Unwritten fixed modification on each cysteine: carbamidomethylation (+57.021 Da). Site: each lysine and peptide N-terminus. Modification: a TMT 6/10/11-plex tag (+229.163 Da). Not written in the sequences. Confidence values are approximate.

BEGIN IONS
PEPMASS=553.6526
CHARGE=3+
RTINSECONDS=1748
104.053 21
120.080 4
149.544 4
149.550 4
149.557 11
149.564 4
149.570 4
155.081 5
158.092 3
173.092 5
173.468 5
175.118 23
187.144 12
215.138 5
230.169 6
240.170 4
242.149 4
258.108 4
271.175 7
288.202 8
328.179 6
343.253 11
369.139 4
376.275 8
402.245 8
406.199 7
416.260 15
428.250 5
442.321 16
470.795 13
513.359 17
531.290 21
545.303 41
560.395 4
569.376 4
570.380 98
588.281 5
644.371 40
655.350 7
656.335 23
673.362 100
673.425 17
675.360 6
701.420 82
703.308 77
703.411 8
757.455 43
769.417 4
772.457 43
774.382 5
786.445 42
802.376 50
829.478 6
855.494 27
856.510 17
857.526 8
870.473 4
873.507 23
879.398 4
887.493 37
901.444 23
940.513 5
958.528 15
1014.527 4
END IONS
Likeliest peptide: LVAGMATLQEQLR (very strong)
Modified residues: only the fixed ones
Chemical formula: C69[13C]4H128N19[15N]O21S
Mass error: -1.7 ppm
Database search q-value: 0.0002
From protein: Uncharacterized protein (CTHT_0013540, G0S1G7)
Position in protein: 538-550
Protein's organism: Chaetomium thermophilum
Residues the ladder does not order: none
Annotation: 104.053 [imm M], 155.081 [int(AT-H2O)], 158.092 [y1-NH3], 173.092 [int(AT)], 175.118 [y1], 187.144 [int(TL-CO)], 215.138 [int(TL)], 230.169 [intact tag], 242.149 [int(LQ)], 258.108 [int(QE)], 271.175 [y2-NH3], 288.202 [y2], 328.179 [y5-H2O++], 343.253 [b1], 416.260 [y3], 442.321 [b2], 513.359 [b3], 545.303 [y4], 570.380 [b4], 655.350 [y5-H2O], 656.335 [y5-NH3], 673.362 [y5], 673.425 [a5], 701.420 [b5], 769.417 [y6-NH3], 772.457 [b6], 786.445 [y6], 855.494 [b7-H2O], 870.473 [y7-NH3], 873.507 [b7], 887.493 [y7], 940.513 [y8-H2O], 958.528 [y8]

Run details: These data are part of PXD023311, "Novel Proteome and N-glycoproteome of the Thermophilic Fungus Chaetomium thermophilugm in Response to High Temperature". The sample under study is from Thermochaetoides thermophila. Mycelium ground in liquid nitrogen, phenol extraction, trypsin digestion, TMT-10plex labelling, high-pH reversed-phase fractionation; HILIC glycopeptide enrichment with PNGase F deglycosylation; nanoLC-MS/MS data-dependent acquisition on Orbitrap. Sample conditions: strain: CGMCC 3.17990; material: mycelium; medium: CCM medium; time: 3 days growth; temperature: 30, 50 and 55 °C mixed in one TMT set; fraction: 3. Proteins were proteolysed with trypsin. Acquisition: HCD on Q Exactive Plus.